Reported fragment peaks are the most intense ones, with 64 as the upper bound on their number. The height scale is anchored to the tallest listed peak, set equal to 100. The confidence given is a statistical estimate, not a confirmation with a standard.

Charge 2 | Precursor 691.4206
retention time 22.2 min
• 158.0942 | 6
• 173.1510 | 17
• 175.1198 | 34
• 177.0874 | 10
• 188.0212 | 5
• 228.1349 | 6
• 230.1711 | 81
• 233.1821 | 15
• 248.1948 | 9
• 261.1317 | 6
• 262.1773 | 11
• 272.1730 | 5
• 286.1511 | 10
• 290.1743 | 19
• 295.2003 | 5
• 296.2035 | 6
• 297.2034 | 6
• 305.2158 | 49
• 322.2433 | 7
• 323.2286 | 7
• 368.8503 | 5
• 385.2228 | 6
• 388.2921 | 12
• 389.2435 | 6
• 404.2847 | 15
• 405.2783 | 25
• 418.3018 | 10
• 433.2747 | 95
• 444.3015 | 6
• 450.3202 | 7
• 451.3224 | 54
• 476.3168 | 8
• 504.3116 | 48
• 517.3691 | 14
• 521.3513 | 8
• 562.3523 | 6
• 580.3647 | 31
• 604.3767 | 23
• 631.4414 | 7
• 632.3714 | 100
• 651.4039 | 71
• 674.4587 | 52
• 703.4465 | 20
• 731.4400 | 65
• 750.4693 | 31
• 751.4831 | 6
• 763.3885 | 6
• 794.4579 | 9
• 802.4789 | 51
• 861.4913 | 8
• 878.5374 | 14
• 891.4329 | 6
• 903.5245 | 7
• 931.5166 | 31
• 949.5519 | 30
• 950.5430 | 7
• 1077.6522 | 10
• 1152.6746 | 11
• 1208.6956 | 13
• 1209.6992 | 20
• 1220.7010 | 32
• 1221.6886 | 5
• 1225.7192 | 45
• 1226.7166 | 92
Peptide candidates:
#1 [+304.2071]-QAQVAEK[+304.2071] (near certain)
Chemical formula: C48[13C]14H106N12[15N]4O18
Precursor mass error: +3.2 ppm
Backbone bonds with an ion: 6 of 6
Protein: ADP-ribosylation factor GTPase-activating protein 2 (Arfgap2, Q99K28)
Position in protein: 246-252
Peak annotations:
228.1349  int. QV
305.2158  intact tag
405.2783  a1
433.2747  b1
451.3224  y1
476.3168  a2
504.3116  b2
562.3523  y2-H2O
580.3647  y2
604.3767  a3
632.3714  b3
651.4039  y3
703.4465  a4
731.4400  b4
750.4693  y4
802.4789  b5
878.5374  y5
903.5245  a6
931.5166  b6

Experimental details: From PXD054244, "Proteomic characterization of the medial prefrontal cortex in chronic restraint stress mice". This one is from Mus musculus. The protein sample was treated with trypsin for digestion. Measurements were performed with Orbitrap Fusion Lumos as the instrument.